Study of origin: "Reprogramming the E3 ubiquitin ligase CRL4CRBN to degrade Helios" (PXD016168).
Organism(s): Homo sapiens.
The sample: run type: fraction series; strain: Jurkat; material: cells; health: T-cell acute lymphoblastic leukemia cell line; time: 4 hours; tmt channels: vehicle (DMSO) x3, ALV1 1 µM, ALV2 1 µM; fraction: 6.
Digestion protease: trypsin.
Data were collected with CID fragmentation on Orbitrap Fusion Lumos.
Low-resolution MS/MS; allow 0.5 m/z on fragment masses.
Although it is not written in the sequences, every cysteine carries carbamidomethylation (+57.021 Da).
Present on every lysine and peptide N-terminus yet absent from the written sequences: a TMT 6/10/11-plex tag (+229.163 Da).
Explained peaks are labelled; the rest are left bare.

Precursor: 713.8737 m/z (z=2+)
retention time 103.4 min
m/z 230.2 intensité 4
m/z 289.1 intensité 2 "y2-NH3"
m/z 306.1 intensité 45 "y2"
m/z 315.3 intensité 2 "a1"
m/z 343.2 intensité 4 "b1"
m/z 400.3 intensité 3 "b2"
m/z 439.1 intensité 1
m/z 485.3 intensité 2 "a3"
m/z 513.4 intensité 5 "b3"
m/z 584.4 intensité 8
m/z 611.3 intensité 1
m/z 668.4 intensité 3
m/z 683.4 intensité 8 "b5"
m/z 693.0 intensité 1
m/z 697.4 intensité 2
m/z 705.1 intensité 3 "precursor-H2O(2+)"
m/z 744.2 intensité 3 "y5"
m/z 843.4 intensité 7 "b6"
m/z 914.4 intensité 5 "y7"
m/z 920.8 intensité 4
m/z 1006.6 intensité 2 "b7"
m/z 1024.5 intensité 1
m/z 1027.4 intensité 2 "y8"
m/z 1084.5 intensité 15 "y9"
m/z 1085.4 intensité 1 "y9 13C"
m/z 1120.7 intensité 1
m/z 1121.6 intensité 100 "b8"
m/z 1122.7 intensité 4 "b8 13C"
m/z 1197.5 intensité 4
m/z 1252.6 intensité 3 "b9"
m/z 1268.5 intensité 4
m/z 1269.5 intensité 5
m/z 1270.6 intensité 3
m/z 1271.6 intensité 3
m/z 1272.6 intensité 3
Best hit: IGLAVCYDMR
Confidence in the match: 0.99
Formula: C59[13C]4H104N15[15N]O17S2 | Monoisotopic mass: 1425.7311 Da | Error: +1.2 ppm | Protein: Deaminated glutathione amidase (NIT1, Q86X76) | Species: Homo sapiens | Order not shown by the fragments: A4-V5